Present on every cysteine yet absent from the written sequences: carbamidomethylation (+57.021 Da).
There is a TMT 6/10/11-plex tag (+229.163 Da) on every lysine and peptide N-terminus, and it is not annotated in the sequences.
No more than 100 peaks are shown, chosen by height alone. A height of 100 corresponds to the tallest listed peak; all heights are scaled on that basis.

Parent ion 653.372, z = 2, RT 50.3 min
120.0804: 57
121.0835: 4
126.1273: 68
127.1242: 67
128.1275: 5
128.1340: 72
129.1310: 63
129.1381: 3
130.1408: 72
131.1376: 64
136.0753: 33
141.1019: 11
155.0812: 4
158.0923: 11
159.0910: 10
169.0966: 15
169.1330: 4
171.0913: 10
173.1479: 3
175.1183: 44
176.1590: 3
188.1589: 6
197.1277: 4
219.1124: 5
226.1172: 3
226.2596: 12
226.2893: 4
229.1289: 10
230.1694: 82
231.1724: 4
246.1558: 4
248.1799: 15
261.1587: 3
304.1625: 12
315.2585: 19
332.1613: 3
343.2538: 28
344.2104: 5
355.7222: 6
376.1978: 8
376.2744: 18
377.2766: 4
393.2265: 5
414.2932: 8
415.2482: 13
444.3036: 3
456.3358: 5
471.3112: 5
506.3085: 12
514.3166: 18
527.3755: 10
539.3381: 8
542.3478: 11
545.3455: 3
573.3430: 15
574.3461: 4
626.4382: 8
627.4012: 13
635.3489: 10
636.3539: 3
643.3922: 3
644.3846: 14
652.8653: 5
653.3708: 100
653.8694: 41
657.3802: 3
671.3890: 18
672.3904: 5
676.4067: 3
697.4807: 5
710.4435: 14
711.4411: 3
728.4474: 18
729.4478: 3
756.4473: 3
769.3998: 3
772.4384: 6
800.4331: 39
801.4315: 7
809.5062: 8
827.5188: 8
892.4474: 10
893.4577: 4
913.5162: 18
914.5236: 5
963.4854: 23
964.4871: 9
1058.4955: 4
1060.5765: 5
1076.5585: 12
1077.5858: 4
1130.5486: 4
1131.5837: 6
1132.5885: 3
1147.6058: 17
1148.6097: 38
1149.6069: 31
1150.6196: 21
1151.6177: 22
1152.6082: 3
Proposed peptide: LAGAEELFAR
Assignment confidence: high
Other possibilities: none found
Chemical formula: C56[13C]4H97N14[15N]O17; Intensity explained: 65%; Species: Homo sapiens; Measured neutral mass: 1304.729 Da; Cleavage: one end was not made by the enzyme; Residues the ladder does not order: none
Assignments:
  653.37 prec^2+
  230.17 cleaved tag
  130.14 reporter ion
  128.13 reporter ion
  126.13 reporter ion
  127.12 reporter ion
  131.14 reporter ion
  129.13 reporter ion
  120.08 imm F
  175.12 y1
  653.87 prec^2+ isotope
  800.43 b6
  343.25 b1
  963.49 y9
  315.26 a1
  913.52 b7
  671.39 b5
  506.31 y4
  542.35 b4
  158.09 y1-NH3
  229.13 y2-NH3
  892.45 y8
  635.35 y5
  964.49 y9 isotope
  376.20 y3-NH3
  414.29 b2
  801.43 b6 isotope
  772.44 a6
  471.31 b3
  1060.58 b8
  672.39 b5 isotope
  914.52 b7 isotope
  393.23 y3
  128.13 reporter ion
  246.16 y2
  121.08 imm F isotope
  893.46 y8 isotope
  231.17 cleaved tag isotope
  636.35 y5 isotope
  129.14 reporter ion
  643.39 a5

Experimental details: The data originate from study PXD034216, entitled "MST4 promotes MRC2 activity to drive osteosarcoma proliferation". Species: Homo sapiens. Sample details: strain: SaOS-2; material: osteosarcoma cells; tmt mix: MST4 overexpression and empty vector control, three replicates each. For digestion, trypsin was used. Acquisition: HCD on Orbitrap Fusion.